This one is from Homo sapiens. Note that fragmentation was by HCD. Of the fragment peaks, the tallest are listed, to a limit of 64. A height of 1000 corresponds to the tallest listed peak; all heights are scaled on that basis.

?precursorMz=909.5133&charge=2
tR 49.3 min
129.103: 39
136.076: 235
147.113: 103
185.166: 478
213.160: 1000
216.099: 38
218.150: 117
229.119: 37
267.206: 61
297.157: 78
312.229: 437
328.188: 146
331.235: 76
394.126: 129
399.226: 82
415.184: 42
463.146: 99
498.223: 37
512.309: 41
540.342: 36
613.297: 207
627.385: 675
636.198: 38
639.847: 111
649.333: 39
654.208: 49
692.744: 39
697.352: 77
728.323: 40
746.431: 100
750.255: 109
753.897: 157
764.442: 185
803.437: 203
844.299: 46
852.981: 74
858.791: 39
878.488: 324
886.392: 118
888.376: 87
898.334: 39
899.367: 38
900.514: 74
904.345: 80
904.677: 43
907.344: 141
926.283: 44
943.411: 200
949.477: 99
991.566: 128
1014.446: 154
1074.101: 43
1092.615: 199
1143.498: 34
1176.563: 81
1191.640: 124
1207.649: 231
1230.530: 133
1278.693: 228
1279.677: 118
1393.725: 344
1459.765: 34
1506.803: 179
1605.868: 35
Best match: LVVLDADTINHPAQLAK [almost certain, 99%]
Monoisotopic mass: 1817.0047 Da
Precursor mass error: +4.0 ppm
Matched intensity: 68%
Bonds covered: 14 of 16
Observed mass: 1817.012 Da
Order taken from the database: P12-Q14
Matched peaks: y1-H2O at 129.103; y1 at 147.113; a2 at 185.166; b2 at 213.160; y2 at 218.150; internal LD at 229.119; internal PAQ at 297.157; b3 at 312.229; internal VLD at 328.188; y3 at 331.235; internal VLDA at 399.226; internal LDAD at 415.184; b5 at 540.342; y6 at 627.385; y12²⁺ at 639.847; y13²⁺ at 697.352; y14²⁺ at 753.897; y7 at 764.442; y15²⁺ at 803.437; y16²⁺ at 852.981; y8 at 878.488; parent-H2O²⁺ at 900.514; y9 at 991.566; y10 at 1092.615; b11 at 1191.640; y11 at 1207.649; y12 at 1278.693; y13 at 1393.725; y14 at 1506.803; y15 at 1605.868